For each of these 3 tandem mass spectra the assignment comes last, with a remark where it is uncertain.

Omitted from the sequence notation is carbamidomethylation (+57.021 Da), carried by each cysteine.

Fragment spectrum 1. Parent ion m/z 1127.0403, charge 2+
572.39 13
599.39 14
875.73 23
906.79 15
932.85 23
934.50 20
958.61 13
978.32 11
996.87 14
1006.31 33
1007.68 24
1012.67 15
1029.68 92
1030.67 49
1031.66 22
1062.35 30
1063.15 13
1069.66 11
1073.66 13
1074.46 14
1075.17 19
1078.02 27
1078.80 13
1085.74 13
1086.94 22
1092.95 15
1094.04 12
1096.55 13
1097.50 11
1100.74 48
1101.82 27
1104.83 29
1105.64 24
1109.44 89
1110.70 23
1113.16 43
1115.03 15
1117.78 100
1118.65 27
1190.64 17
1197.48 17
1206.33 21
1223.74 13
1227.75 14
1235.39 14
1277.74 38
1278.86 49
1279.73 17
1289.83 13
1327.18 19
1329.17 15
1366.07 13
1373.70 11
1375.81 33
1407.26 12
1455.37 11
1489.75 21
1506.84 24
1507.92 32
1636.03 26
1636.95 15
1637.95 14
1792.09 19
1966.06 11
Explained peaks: b5-18 599.39, b8-17 958.61, y8-17 1012.67, y8 1029.68, y8+i 1030.67, y17^2 1062.35, prec-18^2 1117.78, b10 1223.74, y10 1277.74, y11-17 1375.81, y12 1506.84, y13 1636.03, y13+i 1636.95
Proposed sequence: ELFNIENDFTPEEEEKIR isolated at M+1 (60%) / ELFNIEN[Deamidated]DFTPEEEEKIR (5%)
Deamidation and a 13C precursor both add about 1 Da.

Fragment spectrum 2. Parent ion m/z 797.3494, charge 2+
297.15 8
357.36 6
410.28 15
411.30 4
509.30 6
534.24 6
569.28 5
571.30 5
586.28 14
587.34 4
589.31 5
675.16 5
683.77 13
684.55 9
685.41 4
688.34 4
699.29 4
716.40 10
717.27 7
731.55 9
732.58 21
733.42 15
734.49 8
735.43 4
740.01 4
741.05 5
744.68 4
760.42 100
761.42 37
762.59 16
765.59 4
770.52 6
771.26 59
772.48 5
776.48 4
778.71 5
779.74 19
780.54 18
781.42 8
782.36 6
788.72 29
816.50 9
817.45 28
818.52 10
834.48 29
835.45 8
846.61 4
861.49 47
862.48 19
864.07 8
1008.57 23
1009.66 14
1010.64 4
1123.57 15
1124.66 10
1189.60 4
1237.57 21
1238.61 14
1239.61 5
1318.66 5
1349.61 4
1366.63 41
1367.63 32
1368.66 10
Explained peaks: b3 357.36, y4 534.24, b5-17 569.28, b5 586.28, b5+i 587.34, y11^2 683.77, b6-17 716.40, y12-18^2 731.55, b6 733.42, b6+i 734.49, y6 760.42, y6+i 761.42, prec-18^2 788.72, b7-18 816.50, b7-17 817.45, b7-17+i 818.52, b7 834.48, b7+i 835.45, y7 861.49, y7+i 862.48, y8 1008.57, y8+i 1009.66, y9 1123.57, y9+i 1124.66, b10 1189.60, y10 1237.57, y10+i 1238.61, b11 1318.66, y11-17 1349.61, y11 1366.63, y11+i 1367.63
Proposed sequence: NIENDFTPEEEEK (99%)
Modified residues: none
Calculated mass: 1592.6842 Da
Cleavages seen: 9 of 12
Organism: Leishmania infantum

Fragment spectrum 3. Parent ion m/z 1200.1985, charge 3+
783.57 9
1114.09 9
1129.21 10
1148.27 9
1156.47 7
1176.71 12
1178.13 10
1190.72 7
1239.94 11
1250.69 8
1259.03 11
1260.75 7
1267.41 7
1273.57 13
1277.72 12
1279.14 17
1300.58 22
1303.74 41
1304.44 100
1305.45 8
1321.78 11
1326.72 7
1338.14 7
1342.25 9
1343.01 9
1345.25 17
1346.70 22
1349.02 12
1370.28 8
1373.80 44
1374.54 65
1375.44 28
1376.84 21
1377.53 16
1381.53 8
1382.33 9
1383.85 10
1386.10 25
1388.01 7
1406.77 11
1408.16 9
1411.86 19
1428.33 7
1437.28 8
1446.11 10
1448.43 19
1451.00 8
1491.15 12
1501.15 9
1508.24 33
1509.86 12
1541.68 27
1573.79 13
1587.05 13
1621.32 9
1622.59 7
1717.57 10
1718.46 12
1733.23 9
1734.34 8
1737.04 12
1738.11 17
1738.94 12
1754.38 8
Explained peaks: y13 1260.75, b29^2 1411.86, y16 1541.68
Proposed sequence: HGSSSGSSSHYGQHGSGSRQSSGHGRQGSGSGQSPSR isolated at M+2 (55%)

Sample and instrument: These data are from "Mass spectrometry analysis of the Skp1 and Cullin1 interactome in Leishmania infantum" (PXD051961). organism=Leishmania infantum. Affinity purification–mass spectrometry was used to define the interactomes of the Cullin-1-RING ligase components SKP1 and CUL1 in Leishmania infantum promastigotes. Lines expressing endogenously tagged 3xmyc-mCherry::SKP1 or 3xmyc-mCherry::CUL1 (three replicates each) were immunoprecipitated with anti-myc beads and compared to the untagged parental Cas9 T7 line (two replicates) as a negative control. Digested with trypsin. Precursors were fragmented using CID; instrument: LTQ Orbitrap Velos. Fragment m/z values are accurate only to about 0.5.